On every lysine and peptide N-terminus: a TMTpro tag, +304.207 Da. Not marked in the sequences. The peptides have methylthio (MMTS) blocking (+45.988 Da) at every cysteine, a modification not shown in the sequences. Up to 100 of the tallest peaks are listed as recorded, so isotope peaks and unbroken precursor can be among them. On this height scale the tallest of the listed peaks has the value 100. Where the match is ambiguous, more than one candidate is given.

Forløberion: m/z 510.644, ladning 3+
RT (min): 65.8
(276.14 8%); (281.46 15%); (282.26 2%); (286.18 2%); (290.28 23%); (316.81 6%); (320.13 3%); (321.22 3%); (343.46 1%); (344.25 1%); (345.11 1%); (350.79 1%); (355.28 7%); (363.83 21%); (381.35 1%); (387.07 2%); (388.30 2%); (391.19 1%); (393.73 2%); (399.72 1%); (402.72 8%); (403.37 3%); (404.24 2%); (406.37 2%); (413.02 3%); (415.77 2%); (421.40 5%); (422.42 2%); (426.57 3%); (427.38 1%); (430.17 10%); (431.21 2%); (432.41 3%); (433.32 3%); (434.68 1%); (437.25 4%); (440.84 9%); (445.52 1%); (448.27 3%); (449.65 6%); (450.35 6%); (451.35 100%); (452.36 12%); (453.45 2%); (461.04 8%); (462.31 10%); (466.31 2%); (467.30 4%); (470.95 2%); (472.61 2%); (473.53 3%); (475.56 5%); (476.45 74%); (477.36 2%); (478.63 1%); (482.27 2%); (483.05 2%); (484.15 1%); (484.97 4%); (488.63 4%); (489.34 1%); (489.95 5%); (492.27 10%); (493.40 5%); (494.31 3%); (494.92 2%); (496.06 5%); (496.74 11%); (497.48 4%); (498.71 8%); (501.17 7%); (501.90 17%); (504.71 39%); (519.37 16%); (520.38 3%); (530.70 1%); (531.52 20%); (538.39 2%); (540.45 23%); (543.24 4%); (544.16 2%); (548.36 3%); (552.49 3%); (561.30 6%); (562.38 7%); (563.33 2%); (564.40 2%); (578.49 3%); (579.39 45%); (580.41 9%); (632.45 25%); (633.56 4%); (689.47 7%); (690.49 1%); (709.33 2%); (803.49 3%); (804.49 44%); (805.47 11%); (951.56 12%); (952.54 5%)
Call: TIIGDFQK [confident, 99%]
Modified residues: only the fixed ones; Chemical formula: C58[13C]14H118N12[15N]4O19; Calculated mass: 1528.9110 Da; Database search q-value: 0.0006; Taxon: Homo sapiens
Ions assigned: 451.35 is y1 | 579.39 is y2 | 290.28 is y2^2 | 363.83 is y3^2 | 421.40 is y4^2 | 406.37 is b1 | 519.37 is b2 | 632.45 is b3 | 689.47 is b4 | 804.49 is b5 | 402.72 is b5^2 | 951.56 is b6 | 476.45 is b6^2 | 540.45 is b7^2 | 562.38 is y2-17 | 440.84 is y5-18^2 | 531.52 is b7-18^2 | 504.71 is precursor-18^3 | 452.36 is y1 iso1 | 520.38 is b2 iso1 | 563.33 is y2-17 iso1 | 580.41 is y2 iso1 | 633.56 is b3 iso1 | 690.49 is b4 iso1 | 805.47 is b5 iso1 | 952.54 is b6 iso1

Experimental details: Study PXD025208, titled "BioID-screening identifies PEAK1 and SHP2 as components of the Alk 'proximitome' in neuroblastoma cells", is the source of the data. Sample: Homo sapiens. The study used BioID proximity labelling to identify proteins near the receptor tyrosine kinase ALK in neuroblastoma cells. Cells expressing inducible ALK-BirA* fusions were stimulated with ALKAL ligands with or without the ALK inhibitor lorlatinib. Biotinylated proteins were pulled down and quantified by TMT multiplexing. Digestion enzyme: trypsin. Instrument: Orbitrap Fusion Lumos (fragmentation by CID). Fragment tolerance: 0.5 m/z.